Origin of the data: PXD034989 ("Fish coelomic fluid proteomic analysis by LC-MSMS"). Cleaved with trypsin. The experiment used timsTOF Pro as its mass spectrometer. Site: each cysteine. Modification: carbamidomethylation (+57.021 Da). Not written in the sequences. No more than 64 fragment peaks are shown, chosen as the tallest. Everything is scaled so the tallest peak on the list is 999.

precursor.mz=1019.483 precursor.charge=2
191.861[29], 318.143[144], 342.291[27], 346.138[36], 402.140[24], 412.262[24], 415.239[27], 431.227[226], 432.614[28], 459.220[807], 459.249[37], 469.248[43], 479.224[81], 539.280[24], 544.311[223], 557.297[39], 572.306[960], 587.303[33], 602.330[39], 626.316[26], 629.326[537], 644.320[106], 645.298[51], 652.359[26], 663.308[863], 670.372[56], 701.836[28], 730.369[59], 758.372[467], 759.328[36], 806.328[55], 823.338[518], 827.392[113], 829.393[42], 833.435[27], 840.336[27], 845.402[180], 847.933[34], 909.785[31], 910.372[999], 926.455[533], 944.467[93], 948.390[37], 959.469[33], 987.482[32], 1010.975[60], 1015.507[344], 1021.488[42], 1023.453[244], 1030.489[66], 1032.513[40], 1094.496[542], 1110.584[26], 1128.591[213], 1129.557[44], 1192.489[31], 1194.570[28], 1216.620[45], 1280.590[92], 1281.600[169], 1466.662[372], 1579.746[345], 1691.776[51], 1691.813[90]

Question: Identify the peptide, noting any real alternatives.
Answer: (-17.03)-QAYLIGESVALSCPSGM(+15.99)QK [99%]

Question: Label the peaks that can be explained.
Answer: [(318.14, "a3"), (346.14, "b3"), (402.14, "internal-CPSG"), (431.23, "a4"), (459.22, "b4"), (479.22, "y4"), (544.31, "a5"), (572.31, "b5"), (629.33, "b6"), (645.30, "y6-H2O"), (663.31, "y6"), (730.37, "a7"), (758.37, "b7"), (823.34, "y7"), (827.39, "b8-H2O"), (845.40, "b8"), (910.37, "y8"), (926.46, "b9-H2O"), (944.47, "b9"), (987.48, "p-CH4SO++"), (1010.98, "p-NH3++"), (1015.51, "b10"), (1023.45, "y9"), (1030.49, "y10-CH4SO"), (1094.50, "y10"), (1110.58, "b11-H2O"), (1128.59, "b11"), (1129.56, "y11-CH4SO"), (1280.59, "y12"), (1466.66, "y14"), (1579.75, "y15")]

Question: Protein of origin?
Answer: Complement component C7 (c7b, A0A6P6M1N7, Carassius auratus), residues 635 to 653; number of other genes with the same peptide: 19.

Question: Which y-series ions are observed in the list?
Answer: y4, y6, y7, y8, y9, y10, y12, y14 and y15.